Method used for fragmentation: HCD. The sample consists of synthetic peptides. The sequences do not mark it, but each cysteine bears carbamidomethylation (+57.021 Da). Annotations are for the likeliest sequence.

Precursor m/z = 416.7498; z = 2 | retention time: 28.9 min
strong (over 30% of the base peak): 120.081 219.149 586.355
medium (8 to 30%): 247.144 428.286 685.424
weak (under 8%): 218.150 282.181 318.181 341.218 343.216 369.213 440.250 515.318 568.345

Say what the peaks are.
ion	m/z
y_2	218.150
y_4	428.286
y_5	515.318
y_6	586.355
y_7	685.424
y_7++	343.216
b_2	247.144
b_3	318.181
y_6-H2O	568.345
a_2	219.149
int(PLA)	282.181
int(ASPL)	369.213
imm F	120.081

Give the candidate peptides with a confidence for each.
FVASPLAK
Reliability: 99%

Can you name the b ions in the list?
b2 and b3.

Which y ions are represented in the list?
y2, y4, y5, y6 and y7.

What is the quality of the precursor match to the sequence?
Referenced to the computed m/z of 416.7500, the error is -0.5 ppm.